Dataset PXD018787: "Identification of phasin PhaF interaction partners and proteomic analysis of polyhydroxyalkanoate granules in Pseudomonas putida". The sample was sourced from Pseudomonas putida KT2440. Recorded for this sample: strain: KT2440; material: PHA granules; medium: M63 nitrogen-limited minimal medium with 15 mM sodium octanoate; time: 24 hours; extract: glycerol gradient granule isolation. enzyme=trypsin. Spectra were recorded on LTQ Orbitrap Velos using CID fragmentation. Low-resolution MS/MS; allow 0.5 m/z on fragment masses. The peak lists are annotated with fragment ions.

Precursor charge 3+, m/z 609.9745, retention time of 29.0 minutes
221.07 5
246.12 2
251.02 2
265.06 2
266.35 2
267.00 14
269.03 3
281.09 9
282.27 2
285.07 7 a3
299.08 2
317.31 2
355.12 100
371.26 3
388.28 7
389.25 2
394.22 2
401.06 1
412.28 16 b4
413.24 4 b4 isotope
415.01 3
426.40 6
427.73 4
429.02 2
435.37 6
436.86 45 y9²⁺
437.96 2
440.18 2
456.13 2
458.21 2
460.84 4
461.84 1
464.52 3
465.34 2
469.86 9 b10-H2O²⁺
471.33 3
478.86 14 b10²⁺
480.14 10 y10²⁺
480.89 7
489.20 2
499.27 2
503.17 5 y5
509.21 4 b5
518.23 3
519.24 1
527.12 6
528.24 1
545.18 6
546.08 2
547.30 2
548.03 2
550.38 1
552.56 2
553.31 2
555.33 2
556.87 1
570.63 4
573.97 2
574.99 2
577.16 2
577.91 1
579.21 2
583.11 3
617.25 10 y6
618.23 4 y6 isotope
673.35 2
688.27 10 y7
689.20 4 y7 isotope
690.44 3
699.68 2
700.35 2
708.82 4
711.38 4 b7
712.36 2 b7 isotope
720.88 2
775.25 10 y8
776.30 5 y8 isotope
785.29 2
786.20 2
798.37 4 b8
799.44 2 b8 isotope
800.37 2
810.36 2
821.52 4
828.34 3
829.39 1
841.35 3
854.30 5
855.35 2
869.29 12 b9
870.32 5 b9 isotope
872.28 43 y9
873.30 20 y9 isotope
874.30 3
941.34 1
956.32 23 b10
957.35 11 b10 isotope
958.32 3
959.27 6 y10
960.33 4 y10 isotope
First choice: KPSVPTTSASPSANDAAAR
P(correct): 0.99
Alternative assignments: none in contention
Formula: C75H126N24O29 | Protein match: Protein HflK (hflK, Q88DD5) | Residues: 369-387 | Taxon: Pseudomonas putida | Measured neutral mass: 1826.902 Da